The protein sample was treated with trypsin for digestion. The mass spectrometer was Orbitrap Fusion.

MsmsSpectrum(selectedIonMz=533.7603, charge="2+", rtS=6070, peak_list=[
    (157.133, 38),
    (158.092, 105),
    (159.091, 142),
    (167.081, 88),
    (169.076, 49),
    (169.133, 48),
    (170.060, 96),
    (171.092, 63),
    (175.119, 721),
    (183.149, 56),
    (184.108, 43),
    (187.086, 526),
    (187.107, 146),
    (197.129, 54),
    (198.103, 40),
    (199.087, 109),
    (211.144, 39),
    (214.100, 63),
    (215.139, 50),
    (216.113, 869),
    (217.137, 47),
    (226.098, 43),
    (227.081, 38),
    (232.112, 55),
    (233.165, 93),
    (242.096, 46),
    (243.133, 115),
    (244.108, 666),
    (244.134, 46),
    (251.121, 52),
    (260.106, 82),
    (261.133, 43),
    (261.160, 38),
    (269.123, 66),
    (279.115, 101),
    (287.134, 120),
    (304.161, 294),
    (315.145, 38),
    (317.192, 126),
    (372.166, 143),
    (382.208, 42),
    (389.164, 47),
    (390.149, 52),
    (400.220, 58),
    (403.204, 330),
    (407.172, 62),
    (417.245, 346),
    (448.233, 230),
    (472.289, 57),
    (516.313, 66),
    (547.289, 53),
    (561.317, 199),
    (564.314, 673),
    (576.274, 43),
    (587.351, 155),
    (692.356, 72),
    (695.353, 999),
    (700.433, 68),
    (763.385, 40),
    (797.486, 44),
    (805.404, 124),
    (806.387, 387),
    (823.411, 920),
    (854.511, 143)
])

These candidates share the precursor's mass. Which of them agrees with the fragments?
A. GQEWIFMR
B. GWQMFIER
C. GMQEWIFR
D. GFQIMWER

GWQMFIER, choice B. b and y ions matched in the spectrum: 1 for A, 8 for B, 1 for C and 2 for D.

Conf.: 0.99
Assigned peaks: 175.12 y1, 304.16 y2, 417.25 y3, 564.31 y4, 695.35 y5, 823.41 y6, 244.11 b2, 372.17 b3, 158.09 y1-NH3, 287.13 y2-NH3, 400.22 y3-NH3, 547.29 y4-NH3, 805.40 y6-H2O, 806.39 y6-NH3, 403.20 y6-H2O^2+, 226.10 b2-H2O, 216.11 a2, 215.14 internal IE-CO, 232.11 internal QM-CO, 233.17 internal FI-CO, 243.13 internal IE, 251.12 internal MF-CO, 260.11 internal QM, 261.16 internal FI, 279.12 internal MF, 315.15 internal WQ, 407.17 internal QMF, 159.09 Imm-W
Looks chimeric with: FKNADFDAMLMAAR/3 at m/z 534.26, with 317.19 y3, 448.23 y4, 561.32 y5, 576.27 b5, 692.36 y6